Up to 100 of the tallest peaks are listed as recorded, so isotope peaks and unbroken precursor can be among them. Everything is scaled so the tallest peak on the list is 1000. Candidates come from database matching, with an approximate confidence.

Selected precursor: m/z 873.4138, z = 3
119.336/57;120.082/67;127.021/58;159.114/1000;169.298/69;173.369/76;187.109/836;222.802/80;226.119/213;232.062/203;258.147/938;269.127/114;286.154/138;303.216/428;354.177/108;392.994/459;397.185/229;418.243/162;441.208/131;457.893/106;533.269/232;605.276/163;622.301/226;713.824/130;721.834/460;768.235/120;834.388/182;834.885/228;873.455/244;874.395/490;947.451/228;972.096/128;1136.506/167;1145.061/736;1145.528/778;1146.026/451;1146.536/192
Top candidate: SVAAPGNQPQ[+0.9840]PQPQQQSPEDDDRK
Confidence in the match: 40%
Next best: SVAAPGNQPQPQ[+0.9840]PQQQSPEDDDRK [35%]; SVAAPGN[+0.9840]QPQPQPQQQSPEDDDRK [5%]; something else [20%]
From protein: Basic leucine zipper transcriptional factor ATF-like 3 (BATF3, Q9NR55); Position in protein: 15-38; Precursor neutral mass: 2617.220 Da
Assigned peaks, assuming the first: y2 303.22 | y3 418.24 | y4 533.27 | y12++ 721.83 | y14++ 834.39 | y20++ 1145.53 | b2 187.11 | b3 258.15 | a2 159.11 | int(QP) 226.12 | int(PGN) 269.13 | int(QPQ) 354.18 | int(PGNQ) 397.19 | y14++ isotope 834.89 | y20++ isotope 1146.03 | y20++ 2nd isotope 1146.54

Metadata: Sample source (organism): Homo sapiens. The enzyme used for digestion was trypsin. Fragmentation was done with HCD.